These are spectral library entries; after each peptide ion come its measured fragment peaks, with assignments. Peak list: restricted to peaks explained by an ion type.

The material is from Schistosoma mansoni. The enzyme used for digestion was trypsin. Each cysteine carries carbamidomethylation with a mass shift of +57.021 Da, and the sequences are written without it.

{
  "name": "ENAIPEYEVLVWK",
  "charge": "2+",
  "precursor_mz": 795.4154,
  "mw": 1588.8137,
  "productMz": [129.102,130.086,136.076,147.113,159.092,185.165,186.087,199.108,201.123,213.160,216.098,226.082,227.066,227.102,229.118,244.093,286.155,287.135,293.113,297.119,298.103,299.172,315.130,333.192,342.203,390.166,392.182,400.219,428.214,432.260,441.271,505.265,519.208,545.344,618.277,644.414,731.362,773.454,936.520,1065.561,1162.614],
  "intensity": [0.05,0.02,0.08,0.04,0.11,0.01,0.02,0.07,0.01,0.02,0.05,0.44,0.01,0.18,0.02,0.55,0.02,0.03,0.05,0.67,0.02,0.01,1.00,0.17,0.04,0.20,0.09,0.05,0.02,0.08,0.02,0.05,0.44,0.17,0.54,0.06,0.83,0.04,0.13,0.05,0.98],
  "annotation": ["y1-H2O","y1-NH3","imm(Y)","y1","imm(W)","internal VL-CO","internal NA","internal PE-CO","internal EV-CO","internal VL","a2","b2-H2O","b2-NH3","internal PE","internal EV","b2","internal VW","a3","internal EY","b3-H2O","b3-NH3","internal NAI","b3","y2","internal EVL","internal PEY","internal YEV","a4","b4","y3","internal EVLV","internal YEVL","internal PEYE","y4","internal PEYEV","y5","internal PEYEVL","y6","y7","y8","y9"]
}
P(correct): 99%

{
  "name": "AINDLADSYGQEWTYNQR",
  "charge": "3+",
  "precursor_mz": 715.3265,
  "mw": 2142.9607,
  "productMz": [157.134,158.092,159.092,175.119,185.129,186.087,187.072,201.123,202.082,203.067,221.092,223.108,228.134,229.119,230.077,240.098,243.110,251.103,256.093,258.109,274.103,286.151,288.133,299.172,300.155,303.177,308.124,315.130,343.161,349.152,379.161,396.187,397.171,400.194,414.198,417.220,423.150,478.194,499.287,527.282,563.255,580.284,598.318,663.320,664.309,681.331,782.369,800.380,867.411,978.442,996.452,1107.488,1124.511,1163.521,1164.514,1181.531,1344.587,1414.609,1431.620,1546.651,1617.688],
  "intensity": [0.36,0.03,0.37,0.11,0.15,0.08,0.02,0.03,0.03,0.01,0.02,0.06,0.02,0.03,0.12,0.02,0.03,0.02,0.02,0.03,0.01,0.06,0.01,0.05,0.05,0.06,0.01,0.05,0.22,0.04,0.02,0.02,0.06,0.06,0.27,0.28,0.02,0.01,0.04,0.06,0.05,0.59,0.03,0.04,0.05,0.97,0.02,0.03,1.00,0.10,0.56,0.05,0.05,0.04,0.14,0.27,0.06,0.02,0.04,0.03,0.02],
  "annotation": ["a2","y1-NH3","imm(W)","y1","b2","internal GQ","internal AD","internal DL-CO","internal ND-CO","internal DS","internal YG","internal SY-CO","internal IN","internal DL","internal ND","internal QE-H2O","internal NQ","internal SY","internal ADS-H2O","internal QE","internal ADS","y2-NH3","internal WT","b3","internal DLA","y2","internal SYG","internal GQE","internal IND","internal YGQ","internal TYN","b4-H2O","b4-NH3","y3-NH3","b4","y3","internal DSYG","internal YGQE","a5","b5","y4-NH3","y4","b6","y5-H2O","y5-NH3","y5","b8-H2O","b8","y6","y7-H2O","y7","y8-NH3","y8","y9-H2O","y9-NH3","y9","y10","y11-NH3","y11","y12","y13"]
}
P(correct): 99%

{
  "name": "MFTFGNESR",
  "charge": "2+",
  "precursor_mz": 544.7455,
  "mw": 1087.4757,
  "productMz": [84.045,102.055,104.053,120.081,158.092,175.119,221.128,231.113,245.123,249.124,251.121,262.151,279.116,319.140,362.154,380.165,505.236,562.257,709.327,792.364,793.352,810.374,939.427,957.441],
  "intensity": [0.09,0.05,0.29,0.58,0.01,0.11,0.10,0.02,0.01,0.06,0.60,0.13,0.08,0.01,0.04,0.04,0.02,0.45,0.42,0.07,0.03,1.00,0.03,0.12],
  "annotation": ["imm(E-H2O)","imm(E)","imm(M)","imm(F)","y1-NH3","y1","internal FT-CO","internal FT-H2O","y2-NH3","internal FT","a2","y2","b2","internal FGN","b3-H2O","b3","y4","y5","y6","y7-H2O","y7-NH3","y7","y8-H2O","y8"]
}
P(correct): 99%

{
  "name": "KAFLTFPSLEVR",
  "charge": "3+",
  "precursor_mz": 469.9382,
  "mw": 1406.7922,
  "productMz": [102.055,120.081,157.097,173.128,175.119,183.113,185.092,200.139,201.123,219.113,257.161,274.188,344.199,347.208,350.704,362.207,403.231,427.220,460.293,516.314,543.330,561.341,585.335,603.346,682.388,690.400,700.398,708.407],
  "intensity": [0.01,1.00,0.07,0.02,0.14,0.01,0.06,0.01,0.02,0.02,0.03,0.20,0.02,0.04,0.01,0.03,0.07,0.02,0.03,0.18,0.20,0.13,0.02,0.56,0.15,0.03,0.73,0.08],
  "annotation": ["imm(E)","imm(F)","internal PS-CO","internal SL-CO","y1","b2-NH3","internal PS","b2","internal SL","internal AF","y2-NH3","y2","internal FLT-H2O","b3","y6²⁺","internal FLT","y3","internal PSLE","b4","y4","b5-H2O","b5","y5-H2O","y5","y6-H2O","b6-H2O","y6","b6"]
}
P(correct): 99%

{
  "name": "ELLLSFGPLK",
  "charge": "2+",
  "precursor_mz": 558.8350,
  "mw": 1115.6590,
  "productMz": [84.045,84.081,86.097,102.055,120.081,127.087,129.102,130.086,147.113,155.081,173.128,183.149,199.180,201.123,211.144,215.139,225.123,227.174,235.105,243.133,260.196,302.151,338.207,357.249,414.271,485.308,561.341,648.370,761.458,874.537],
  "intensity": [0.11,0.15,1.00,0.05,0.24,0.02,0.16,0.07,0.10,0.03,0.05,0.04,0.06,0.05,0.03,0.16,0.02,0.03,0.03,0.08,0.02,0.01,0.01,0.04,0.07,0.02,0.03,0.12,0.06,0.03],
  "annotation": ["imm(E-H2O)","imm(K-NH3)","imm(L/I)","a1","imm(F)","internal GP-CO","y1-H2O","y1-NH3","y1","internal GP","internal LS-CO","internal PL-CO","internal LL-CO","internal LS","internal PL","a2","b2-H2O","internal LL","internal SF","b2","y2","internal FGP","b3-H2O","y3","y4","y9-H2O²⁺","y5","y6","y7","y8"]
}
P(correct): 99%

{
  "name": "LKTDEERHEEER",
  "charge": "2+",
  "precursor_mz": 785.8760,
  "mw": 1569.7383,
  "productMz": [175.119,304.162,428.207,433.204,548.740,665.289,699.312,776.873,984.447,1113.492,1267.583,1312.532,1396.639,1570.744],
  "intensity": [0.06,0.08,0.02,0.03,0.01,0.01,0.06,0.03,0.04,0.13,0.04,0.02,0.02,1.00],
  "annotation": ["y1","y2","y6²⁺","y3","y8-NH3²⁺","y10²⁺","y5","precursor-H2O²⁺","y7","y8","b10","y10-NH3","b11","precursor"]
}
P(correct): 99%